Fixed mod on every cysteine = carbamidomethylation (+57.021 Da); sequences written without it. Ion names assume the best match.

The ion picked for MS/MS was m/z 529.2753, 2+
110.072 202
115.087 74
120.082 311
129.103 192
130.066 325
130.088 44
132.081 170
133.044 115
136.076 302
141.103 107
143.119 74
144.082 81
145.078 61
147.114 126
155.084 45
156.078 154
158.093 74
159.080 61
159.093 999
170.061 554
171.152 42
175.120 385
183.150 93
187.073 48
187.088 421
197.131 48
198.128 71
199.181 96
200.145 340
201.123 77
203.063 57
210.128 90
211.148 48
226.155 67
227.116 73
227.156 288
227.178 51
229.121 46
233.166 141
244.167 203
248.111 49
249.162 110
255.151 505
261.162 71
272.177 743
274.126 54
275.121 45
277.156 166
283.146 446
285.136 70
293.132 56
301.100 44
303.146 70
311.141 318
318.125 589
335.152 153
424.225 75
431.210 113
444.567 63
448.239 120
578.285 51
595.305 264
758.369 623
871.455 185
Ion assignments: y1 175.12; y2 335.15; y3 448.24; y4 595.31; y5 758.37; y6 871.46; y1-NH3 158.09; y2-NH3 318.13; y3-NH3 431.21; y4-NH3 578.29; a2 272.18; int. FI-CO 233.17; int. IY-CO 249.16; int. FI 261.16; int. IC 274.13; int. IY 277.16; int. YF-CO 283.15; int. YF 311.14; int. IYF 424.23; immonium F 120.08; immonium C(cam) 133.04; immonium Y 136.08; immonium W 159.09
Putative peptide: WIYFICR
Est. probability: 99%
Lower-ranked matches: n/a
PTMs: only the fixed ones
Calculated mass: 1056.5215 Da
Precursor error: +13.7 ppm
Cleavages seen: 6 of 6
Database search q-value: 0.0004
Protein: NADH dehydrogenase [ubiquinone] 1 alpha subcomplex subunit 9, mitochondrial (CLF_106805, H2KRP2)
Precursor neutral mass: 1056.536 Da

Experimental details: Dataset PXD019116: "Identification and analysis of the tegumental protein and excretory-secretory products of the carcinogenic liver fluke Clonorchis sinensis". The study's record names Rattus norvegicus and Clonorchis sinensis. Sample details: time: adult stage. Enzyme: trypsin. Tandem mass spectra were obtained on LTQ Orbitrap Elite.